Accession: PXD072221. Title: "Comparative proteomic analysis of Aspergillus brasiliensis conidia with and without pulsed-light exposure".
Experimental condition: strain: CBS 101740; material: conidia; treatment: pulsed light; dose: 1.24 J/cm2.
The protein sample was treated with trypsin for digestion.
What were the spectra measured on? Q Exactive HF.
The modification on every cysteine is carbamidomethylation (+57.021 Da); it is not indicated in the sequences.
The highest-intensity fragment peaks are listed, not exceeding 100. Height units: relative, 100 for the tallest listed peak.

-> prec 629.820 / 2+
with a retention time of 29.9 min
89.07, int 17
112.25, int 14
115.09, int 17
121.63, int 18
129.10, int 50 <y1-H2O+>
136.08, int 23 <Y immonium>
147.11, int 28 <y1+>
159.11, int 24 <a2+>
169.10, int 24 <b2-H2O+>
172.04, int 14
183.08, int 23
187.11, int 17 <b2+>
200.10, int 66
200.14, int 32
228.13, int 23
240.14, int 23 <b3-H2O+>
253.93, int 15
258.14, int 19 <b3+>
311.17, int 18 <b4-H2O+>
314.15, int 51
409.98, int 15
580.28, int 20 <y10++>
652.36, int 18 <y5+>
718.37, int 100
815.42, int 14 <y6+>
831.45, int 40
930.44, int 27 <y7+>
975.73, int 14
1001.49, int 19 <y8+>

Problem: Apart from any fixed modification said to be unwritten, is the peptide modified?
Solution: The answer is no.

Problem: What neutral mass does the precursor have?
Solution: Neutral mass: 1257.625 Da; formula: (m/z − 1.00728) × 2.

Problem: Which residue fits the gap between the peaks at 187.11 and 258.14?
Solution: The residue matching the gap of 71.03 is alanine (A), residue mass 71.04.

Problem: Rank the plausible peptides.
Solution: VSAADYFTKEK
Match probability: 99%
Not ruled out: nothing close

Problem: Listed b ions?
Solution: b2 and b3.

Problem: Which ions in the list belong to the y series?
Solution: y1, y5, y6, y7, y8 and y10.

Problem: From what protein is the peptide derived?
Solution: 60S ribosomal protein L6 (ASPBRDRAFT_64478, A0A1L9UQ94), residues 124 to 134.

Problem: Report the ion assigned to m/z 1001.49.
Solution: The peak at m/z 1001.49 is the ion y8+, which here means the last 8 residues (ADYFTKEK), charge 1+.